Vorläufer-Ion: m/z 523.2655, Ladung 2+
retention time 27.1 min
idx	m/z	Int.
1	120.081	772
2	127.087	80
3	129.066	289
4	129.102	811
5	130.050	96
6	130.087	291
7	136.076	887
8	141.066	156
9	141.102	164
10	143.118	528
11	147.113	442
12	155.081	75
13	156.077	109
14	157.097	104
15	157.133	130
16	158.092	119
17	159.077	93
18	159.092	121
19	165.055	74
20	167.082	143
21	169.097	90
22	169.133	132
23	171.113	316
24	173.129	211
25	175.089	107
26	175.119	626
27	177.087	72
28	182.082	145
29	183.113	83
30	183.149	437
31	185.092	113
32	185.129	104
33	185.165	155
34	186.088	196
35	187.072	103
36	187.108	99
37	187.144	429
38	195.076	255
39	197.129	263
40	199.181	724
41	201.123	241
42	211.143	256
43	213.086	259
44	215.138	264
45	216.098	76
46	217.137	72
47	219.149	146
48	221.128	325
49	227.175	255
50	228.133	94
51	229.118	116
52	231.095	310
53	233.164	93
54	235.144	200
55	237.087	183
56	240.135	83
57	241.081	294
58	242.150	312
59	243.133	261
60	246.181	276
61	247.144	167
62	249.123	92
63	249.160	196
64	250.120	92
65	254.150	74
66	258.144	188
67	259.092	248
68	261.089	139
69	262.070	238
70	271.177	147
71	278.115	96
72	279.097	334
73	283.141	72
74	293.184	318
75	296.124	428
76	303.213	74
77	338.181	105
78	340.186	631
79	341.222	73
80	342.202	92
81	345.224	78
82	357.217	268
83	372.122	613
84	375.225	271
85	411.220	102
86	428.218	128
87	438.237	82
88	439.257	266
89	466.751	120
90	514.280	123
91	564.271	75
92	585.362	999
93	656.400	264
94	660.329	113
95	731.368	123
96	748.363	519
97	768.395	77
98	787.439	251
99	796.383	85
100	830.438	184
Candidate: EEMAPIEVK
Confidence in the match: almost certain
Also possible: none found
Modifications: none
Calculated mass: 1044.5161 Da
Backbone bonds with an ion: 6 of 8
Protein match: 3-ketoacyl-CoA thiolase, mitochondrial (Acaa2, Q8BWT1)
Species: Mus musculus
Matched peaks:
| m/z | ion |
|---|---|
| 147.113 | y1 |
| 246.181 | y2 |
| 375.225 | y3 |
| 585.362 | y5 |
| 293.184 | y5(2+) |
| 656.400 | y6 |
| 787.439 | y7 |
| 259.092 | b2 |
| 129.102 | y1-H2O |
| 130.087 | y1-NH3 |
| 357.217 | y3-H2O |
| 241.081 | b2-H2O |
| 372.122 | b3-H2O |
| 231.095 | a2 |
| 340.186 | PIE internal |
| 342.202 | IEV internal |
| 439.257 | PIEV internal |

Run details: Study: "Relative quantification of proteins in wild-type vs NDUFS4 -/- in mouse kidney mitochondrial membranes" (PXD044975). The sample was prepared from Mus musculus. Experimental condition: material: kidney mitochondrial membranes; genotype: wild type; health: healthy; time: age 4-5 weeks. Proteins were digested with trypsin. The peptide ions were fragmented by HCD; the mass spectrometer was Q Exactive HF.